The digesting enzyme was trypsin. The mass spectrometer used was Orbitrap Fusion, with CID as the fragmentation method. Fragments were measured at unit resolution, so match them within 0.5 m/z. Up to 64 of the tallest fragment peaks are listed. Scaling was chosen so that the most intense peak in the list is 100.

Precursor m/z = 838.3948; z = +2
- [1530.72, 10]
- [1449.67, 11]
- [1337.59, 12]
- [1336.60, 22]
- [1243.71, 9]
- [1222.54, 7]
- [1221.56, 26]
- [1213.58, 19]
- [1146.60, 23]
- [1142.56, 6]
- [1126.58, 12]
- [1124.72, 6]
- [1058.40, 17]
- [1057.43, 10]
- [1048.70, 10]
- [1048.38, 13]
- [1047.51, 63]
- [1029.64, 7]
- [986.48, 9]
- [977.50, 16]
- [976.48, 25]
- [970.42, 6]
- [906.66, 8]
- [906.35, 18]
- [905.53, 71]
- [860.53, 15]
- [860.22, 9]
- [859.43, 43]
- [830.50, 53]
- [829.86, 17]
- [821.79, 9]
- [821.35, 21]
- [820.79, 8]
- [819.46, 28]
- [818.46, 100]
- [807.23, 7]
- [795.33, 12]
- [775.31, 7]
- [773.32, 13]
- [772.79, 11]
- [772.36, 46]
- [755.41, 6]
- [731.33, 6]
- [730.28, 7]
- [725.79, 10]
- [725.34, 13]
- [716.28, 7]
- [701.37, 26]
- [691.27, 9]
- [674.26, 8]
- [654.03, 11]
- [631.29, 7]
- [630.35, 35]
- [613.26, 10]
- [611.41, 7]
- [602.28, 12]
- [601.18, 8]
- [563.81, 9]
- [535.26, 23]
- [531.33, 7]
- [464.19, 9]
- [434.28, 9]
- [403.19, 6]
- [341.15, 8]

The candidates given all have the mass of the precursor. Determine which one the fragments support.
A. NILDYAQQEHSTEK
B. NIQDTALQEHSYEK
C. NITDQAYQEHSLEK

Final answer: A, NILDYAQQEHSTEK.

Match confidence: 0.99
Explained peaks:
464.19 y4
730.28 y6
986.48 y8
1057.43 y9
341.15 b3
818.46 b7
772.36 y13-H2O^2
602.28 b5-NH3
1058.40 b9-NH3
819.46 b7 isotope